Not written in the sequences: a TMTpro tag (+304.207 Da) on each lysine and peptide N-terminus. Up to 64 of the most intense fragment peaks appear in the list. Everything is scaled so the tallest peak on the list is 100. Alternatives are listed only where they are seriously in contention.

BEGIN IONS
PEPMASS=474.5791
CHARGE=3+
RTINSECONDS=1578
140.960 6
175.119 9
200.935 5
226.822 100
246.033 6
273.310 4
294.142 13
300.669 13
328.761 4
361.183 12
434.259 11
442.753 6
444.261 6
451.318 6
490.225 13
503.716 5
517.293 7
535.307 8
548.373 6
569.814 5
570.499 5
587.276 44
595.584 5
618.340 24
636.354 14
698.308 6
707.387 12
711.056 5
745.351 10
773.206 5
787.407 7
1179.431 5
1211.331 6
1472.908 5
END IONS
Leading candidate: ETTAQPEGER
Certainty: very strong, 99%
Alternatives: none close
Chemical formula: C52[13C]7H97N15[15N]2O23 | Calculated monoisotopic mass: 1420.7119 Da | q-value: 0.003 | Order not shown by the fragments: G8-E9
Peak labels: y1 (175.119) | y5 2+ (294.142) | y3 (361.183) | b1 (434.259) | y4 (490.225) | b2-H2O (517.293) | b2 (535.307) | y5 (587.276) | b3-H2O (618.340) | b3 (636.354) | y6-NH3 (698.308) | b4 (707.387)

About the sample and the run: Digestion enzyme: trypsin. Spectra from Orbitrap Fusion Lumos.